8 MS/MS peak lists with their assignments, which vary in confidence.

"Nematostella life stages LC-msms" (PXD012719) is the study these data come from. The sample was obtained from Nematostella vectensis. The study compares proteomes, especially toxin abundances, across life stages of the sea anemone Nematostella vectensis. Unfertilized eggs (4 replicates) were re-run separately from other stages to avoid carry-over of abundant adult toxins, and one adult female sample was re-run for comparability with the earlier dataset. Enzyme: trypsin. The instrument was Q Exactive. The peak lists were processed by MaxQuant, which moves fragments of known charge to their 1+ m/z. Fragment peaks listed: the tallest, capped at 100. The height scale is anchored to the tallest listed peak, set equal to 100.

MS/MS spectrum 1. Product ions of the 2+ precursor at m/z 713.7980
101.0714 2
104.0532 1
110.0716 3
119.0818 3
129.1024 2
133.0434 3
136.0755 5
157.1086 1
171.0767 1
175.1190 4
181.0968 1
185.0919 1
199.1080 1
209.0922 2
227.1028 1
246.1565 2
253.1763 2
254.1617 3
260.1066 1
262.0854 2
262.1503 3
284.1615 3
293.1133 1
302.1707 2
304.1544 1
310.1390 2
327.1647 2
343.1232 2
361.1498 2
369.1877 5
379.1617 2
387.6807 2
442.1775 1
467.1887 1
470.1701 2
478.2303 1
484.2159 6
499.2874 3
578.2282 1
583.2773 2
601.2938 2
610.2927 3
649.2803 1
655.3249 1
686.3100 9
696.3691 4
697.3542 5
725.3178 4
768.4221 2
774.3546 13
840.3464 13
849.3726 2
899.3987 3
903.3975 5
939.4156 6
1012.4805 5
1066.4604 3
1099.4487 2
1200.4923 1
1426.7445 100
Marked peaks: y1 +R at 175.1190; y2 +S at 262.1503; y6 at 686.3100; y7 +Y at 849.3726; y1-18 at 157.1086; immonium Q at 101.0714; immonium Y at 136.0755
Leading candidate: YDGQNYPPDDSR
ID confidence: 60%
Other contenders: -

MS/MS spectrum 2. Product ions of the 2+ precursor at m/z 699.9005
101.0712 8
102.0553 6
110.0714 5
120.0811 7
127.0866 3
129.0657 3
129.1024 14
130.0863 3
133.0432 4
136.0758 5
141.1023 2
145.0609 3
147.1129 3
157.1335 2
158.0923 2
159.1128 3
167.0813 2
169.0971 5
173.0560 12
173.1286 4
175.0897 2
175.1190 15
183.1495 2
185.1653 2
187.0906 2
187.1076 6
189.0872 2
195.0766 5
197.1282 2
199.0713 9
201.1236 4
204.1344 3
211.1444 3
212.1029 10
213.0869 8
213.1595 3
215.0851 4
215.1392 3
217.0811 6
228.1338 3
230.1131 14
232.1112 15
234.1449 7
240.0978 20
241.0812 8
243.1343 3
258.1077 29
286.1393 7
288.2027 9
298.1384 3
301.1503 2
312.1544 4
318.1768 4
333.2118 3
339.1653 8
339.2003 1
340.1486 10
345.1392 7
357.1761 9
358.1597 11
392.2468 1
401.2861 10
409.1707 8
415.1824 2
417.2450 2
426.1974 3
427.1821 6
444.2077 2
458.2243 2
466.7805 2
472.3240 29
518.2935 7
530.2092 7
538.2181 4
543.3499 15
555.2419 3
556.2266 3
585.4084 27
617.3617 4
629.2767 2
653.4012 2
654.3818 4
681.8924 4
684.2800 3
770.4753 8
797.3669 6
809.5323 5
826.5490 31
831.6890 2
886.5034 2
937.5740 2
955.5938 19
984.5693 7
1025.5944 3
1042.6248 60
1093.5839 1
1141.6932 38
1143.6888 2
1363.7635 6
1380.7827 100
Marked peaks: y1 +R at 175.1190; y2 +L at 288.2027; y3 +L at 401.2861; y4 +A at 472.3240; y5 +I at 585.4084; y7 +QL at 826.5490; y8 +E at 955.5938; y9 +S at 1042.6248; y10 +V at 1141.6932; b2 +QE at 258.1077; b3 +V at 357.1761; b4 +S at 444.2077; y1-17 at 158.0923; y8-18 at 937.5740; y9-17 at 1025.5944; b2-18 at 240.0978; b2-17 at 241.0812; b3-18 at 339.1653; b3-17 at 340.1486; b4-18 at 426.1974; b4-17 at 427.1821; b5-18 at 555.2419; b5-17 at 556.2266; b6-17 at 684.2800; b7-17 at 797.3669; b10-18 at 1093.5839; a1 at 101.0712; a2 at 230.1131; internal VS-28 at 159.1128; internal VS-18 at 169.0971; internal VS at 187.1076; internal SE-28 at 189.0872; internal SE-18 at 199.0713; internal SE at 217.0811; internal SEQ at 345.1392; internal SEQL at 458.2243; immonium E at 102.0553
Leading candidate: QEVSEQLIALLR
ID confidence: 99%
Other contenders: -

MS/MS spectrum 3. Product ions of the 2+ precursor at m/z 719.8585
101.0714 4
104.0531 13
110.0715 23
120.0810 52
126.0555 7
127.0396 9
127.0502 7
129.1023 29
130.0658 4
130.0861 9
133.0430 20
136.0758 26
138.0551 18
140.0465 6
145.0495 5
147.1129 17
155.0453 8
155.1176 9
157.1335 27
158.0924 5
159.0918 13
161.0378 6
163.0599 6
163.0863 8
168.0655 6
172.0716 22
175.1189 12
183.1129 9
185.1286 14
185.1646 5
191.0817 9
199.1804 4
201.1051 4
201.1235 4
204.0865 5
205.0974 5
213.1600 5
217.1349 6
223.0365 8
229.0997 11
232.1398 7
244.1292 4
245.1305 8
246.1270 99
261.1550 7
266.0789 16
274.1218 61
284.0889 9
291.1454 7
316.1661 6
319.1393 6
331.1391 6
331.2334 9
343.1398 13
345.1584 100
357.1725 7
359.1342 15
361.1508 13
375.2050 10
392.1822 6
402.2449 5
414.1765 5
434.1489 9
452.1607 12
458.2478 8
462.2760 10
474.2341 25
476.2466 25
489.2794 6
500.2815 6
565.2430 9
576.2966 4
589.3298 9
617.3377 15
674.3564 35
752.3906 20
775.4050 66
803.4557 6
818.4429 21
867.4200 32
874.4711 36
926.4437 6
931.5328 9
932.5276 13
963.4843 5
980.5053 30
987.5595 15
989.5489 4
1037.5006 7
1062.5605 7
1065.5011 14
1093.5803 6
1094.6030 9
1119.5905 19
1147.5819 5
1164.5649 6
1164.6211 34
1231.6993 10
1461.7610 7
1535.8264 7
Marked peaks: y1 +R at 175.1189; y2 +G at 232.1398; y4 +GL at 402.2449; y5 +S at 489.2794; y7 +GA at 617.3377; y8 +G at 674.3564; y9 +T at 775.4050; y10 +V at 874.4711; y11 +L at 987.5595; y12 +C[Carbamidomethyl] at 1147.5819; b1 +[Carbamyl]-F at 191.0817; b3 +TC[Carbamidomethyl] at 452.1607; b4 +L at 565.2430; y1-17 at 158.0924; b2-18 at 274.1218; b3-18 at 434.1489; a1 at 163.0863; internal TC[Carbamidomethyl]LV at 474.2341; immonium F at 120.0810; immonium C(cam) at 133.0430
Leading candidate: [Carbamyl]-FTC[Carbamidomethyl]LVTGGASGLGR
ID confidence: 90%
Other contenders: -

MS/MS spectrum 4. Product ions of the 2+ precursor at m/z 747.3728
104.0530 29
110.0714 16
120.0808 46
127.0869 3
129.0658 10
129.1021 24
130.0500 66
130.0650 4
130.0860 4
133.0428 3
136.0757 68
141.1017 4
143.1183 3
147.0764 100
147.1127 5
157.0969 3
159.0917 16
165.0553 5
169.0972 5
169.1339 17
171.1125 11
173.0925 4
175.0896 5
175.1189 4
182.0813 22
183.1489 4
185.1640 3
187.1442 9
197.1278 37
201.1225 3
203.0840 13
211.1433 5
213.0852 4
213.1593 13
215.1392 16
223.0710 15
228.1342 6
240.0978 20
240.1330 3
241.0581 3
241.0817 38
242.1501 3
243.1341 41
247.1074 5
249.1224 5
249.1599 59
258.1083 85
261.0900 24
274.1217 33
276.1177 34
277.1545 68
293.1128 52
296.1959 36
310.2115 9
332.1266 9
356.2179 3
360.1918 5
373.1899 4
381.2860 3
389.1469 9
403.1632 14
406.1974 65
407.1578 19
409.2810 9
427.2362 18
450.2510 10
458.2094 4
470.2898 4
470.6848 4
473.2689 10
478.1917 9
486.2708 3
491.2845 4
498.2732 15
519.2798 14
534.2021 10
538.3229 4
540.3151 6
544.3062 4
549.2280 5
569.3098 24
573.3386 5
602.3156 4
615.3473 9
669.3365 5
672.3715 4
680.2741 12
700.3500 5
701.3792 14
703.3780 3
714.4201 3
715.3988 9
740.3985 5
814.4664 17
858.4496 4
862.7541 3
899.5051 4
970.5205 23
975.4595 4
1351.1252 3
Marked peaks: y1 +Q at 147.0764; y2 +E at 276.1177; y3 +M at 407.1578; y4 +A at 478.1917; y5 +A at 549.2280; y6 +M at 680.2741; y9 +PVV at 975.4595; b2 +LY at 277.1545; b3 +E at 406.1974; b4 +L at 519.2798; b6 +PV at 715.3988; b7 +V at 814.4664; y1-18 at 129.0658; y1-17 at 130.0500; y2-18 at 258.1083; y3-18 at 389.1469; a2 at 249.1599; a4 at 491.2845; internal PV-28 at 169.1339; internal MA-28 at 175.0896; internal LP-28 at 183.1489; internal PV at 197.1278; internal MA at 203.0840; internal LP at 211.1433; internal EL-28 at 215.1392; internal EL at 243.1341; internal ME at 261.0900; internal MAA at 274.1217; internal YE at 293.1128; internal PVV at 296.1959; internal LPV at 310.2115; internal AME at 332.1266; internal VMAA at 373.1899; internal AAME at 403.1632; internal LPVV at 409.2810; internal PVVM at 427.2362; internal PVVMA at 498.2732; internal PVVMAA at 569.3098; immonium M at 104.0530; immonium Y at 136.0757
Leading candidate: LYELPVVMAAMEQ
ID confidence: 99%
Other contenders: -

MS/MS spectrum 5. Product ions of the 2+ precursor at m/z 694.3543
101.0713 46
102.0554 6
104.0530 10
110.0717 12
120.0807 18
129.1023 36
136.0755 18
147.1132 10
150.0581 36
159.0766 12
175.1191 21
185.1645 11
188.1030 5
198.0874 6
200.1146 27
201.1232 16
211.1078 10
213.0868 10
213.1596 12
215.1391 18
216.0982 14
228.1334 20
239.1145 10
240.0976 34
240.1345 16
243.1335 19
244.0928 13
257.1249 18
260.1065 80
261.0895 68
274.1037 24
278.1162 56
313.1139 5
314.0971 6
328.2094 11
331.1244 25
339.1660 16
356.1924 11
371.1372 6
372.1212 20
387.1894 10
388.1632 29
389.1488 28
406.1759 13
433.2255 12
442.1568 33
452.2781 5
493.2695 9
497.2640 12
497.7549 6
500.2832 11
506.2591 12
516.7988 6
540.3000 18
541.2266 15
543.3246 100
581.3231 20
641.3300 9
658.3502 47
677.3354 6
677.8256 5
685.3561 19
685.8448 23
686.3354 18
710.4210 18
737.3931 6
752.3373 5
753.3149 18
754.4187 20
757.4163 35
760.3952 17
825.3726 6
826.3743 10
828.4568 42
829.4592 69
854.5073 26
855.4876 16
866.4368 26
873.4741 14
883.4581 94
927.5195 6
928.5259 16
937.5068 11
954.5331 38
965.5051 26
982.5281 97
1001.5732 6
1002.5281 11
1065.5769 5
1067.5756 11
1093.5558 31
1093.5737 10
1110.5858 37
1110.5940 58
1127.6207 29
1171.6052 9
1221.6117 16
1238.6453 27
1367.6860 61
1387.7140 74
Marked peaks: y1 +R at 175.1191; y5 at 543.3246; y6 +D at 658.3502; y7 +V at 757.4163; y8 +A at 828.4568; y9 +V at 927.5195; b2 +QS at 216.0982; b3 +D at 331.1244; y6-17 at 641.3300; b2-18 at 198.0874; b3-18 at 313.1139; b3-17 at 314.0971; b4-17 at 442.1568; b5-17 at 541.2266; b8-18 at 825.3726; a1 at 101.0713; a2 at 188.1030; b8-18 M+1 at 826.3743; y8 M+1 at 829.4592; y9 M+1 at 928.5259
Leading candidate: QSDQVAVDGPLTR as its M+2 isotope
ID confidence: 90%
Other contenders: -

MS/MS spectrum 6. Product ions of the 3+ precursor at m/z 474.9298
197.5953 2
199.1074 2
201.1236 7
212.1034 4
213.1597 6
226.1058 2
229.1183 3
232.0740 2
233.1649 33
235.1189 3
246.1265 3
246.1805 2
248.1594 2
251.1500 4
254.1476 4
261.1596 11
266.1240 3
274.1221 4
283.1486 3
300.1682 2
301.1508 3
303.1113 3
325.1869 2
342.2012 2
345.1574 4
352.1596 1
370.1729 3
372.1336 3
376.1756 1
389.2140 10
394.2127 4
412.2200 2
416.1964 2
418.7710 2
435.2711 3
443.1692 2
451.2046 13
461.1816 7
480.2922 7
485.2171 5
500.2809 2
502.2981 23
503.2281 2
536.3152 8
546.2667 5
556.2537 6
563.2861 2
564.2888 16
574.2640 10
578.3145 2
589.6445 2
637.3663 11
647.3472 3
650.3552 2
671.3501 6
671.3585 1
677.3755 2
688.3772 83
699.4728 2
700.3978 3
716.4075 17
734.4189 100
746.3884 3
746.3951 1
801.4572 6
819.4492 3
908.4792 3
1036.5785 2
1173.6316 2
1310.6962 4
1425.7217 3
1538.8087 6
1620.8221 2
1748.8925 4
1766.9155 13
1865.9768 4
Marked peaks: y3 +FLR at 435.2711; y4 +T at 536.3152; y5 +T at 637.3663; y6 +P at 734.4189; b4 at 301.1508; b5 +C[Carbamidomethyl] at 461.1816; b6 +L at 574.2640; y6-18 at 716.4075; b3-18 at 212.1034; b5-18 at 443.1692; b6-18 at 556.2537; a6 at 546.2667; internal AAC[Carbamidomethyl] at 303.1113; internal AC[Carbamidomethyl]L at 345.1574; internal AAC[Carbamidomethyl]L at 416.1964
Leading candidate: ASAAC[Carbamidomethyl]LIPTTFLR as its M+2 isotope
ID confidence: 99%
Other contenders: -

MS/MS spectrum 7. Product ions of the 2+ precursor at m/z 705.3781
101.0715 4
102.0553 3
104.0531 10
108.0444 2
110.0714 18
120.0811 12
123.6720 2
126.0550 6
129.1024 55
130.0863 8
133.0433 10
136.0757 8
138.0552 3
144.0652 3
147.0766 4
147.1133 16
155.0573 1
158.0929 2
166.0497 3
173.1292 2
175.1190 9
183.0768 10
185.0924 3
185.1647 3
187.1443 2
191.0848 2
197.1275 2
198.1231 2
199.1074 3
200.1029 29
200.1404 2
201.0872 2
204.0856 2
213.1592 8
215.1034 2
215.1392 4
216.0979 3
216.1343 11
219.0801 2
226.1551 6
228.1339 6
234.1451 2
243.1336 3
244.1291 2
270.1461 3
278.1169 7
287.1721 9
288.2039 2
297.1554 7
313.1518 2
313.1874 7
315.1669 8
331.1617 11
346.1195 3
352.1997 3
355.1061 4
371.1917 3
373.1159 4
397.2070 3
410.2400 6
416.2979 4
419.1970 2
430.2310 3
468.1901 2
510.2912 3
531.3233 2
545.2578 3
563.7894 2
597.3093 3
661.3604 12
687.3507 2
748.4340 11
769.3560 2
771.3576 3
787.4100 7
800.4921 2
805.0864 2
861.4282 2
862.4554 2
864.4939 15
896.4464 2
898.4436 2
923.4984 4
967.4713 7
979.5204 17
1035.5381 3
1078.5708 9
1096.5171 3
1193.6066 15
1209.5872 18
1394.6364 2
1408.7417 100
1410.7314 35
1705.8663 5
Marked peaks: y1 +R at 175.1190; y2 +L at 288.2039; y3 +K at 416.2979; y4 +D at 531.3233; y7 +SFV at 864.4939; y8 +D at 979.5204; y10 +DV at 1193.6066; y10^2+ at 597.3093; y11^2+ +K at 661.3604; b2 +SK at 216.1343; b3 +D at 331.1617; b4 +V at 430.2310; b5 +D at 545.2578; y1-17 at 158.0929; b2-18 at 198.1231; b2-17 at 199.1074; b3-18 at 313.1518; prec at 1408.7417; immonium F at 120.0811
Leading candidate: SKDVDSFVDKLR as its M+1 isotope
ID confidence: 99%
Other contenders: -

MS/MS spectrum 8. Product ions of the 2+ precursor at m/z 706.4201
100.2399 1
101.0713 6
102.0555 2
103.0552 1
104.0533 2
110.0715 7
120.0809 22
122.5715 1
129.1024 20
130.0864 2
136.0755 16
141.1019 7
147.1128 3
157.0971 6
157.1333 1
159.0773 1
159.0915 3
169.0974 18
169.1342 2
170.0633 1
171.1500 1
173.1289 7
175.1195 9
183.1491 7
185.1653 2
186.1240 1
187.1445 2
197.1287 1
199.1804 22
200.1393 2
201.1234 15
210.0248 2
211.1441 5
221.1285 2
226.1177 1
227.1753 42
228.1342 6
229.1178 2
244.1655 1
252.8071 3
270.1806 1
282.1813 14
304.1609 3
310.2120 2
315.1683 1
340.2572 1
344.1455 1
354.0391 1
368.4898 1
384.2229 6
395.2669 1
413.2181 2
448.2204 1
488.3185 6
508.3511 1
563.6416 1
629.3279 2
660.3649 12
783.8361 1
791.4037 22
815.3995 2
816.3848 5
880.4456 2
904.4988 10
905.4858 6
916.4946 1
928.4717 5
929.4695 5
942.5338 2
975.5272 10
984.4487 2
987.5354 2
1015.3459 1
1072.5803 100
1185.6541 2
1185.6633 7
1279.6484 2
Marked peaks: y1 +R at 175.1195; y4 +LSI at 488.3185; y6 +GD at 660.3649; y7 +M at 791.4037; y8 +L at 904.4988; y9 +A at 975.5272; y10 +P at 1072.5803; y11 +L at 1185.6633; b2 +LL at 227.1753; b3 +L at 340.2572; b5 +PA at 508.3511; a2 at 199.1804; internal PA-28 at 141.1019; internal PA at 169.0974; internal LS-28 at 173.1289; internal LP-28 at 183.1491; internal LS at 201.1234; internal LP at 211.1441; internal DL at 229.1178; internal LPA at 282.1813; internal LLPA at 395.2669; internal PALM at 413.2181; immonium M at 104.0533
Leading candidate: LLLPALMGDLSIR
ID confidence: 99%
Other contenders: -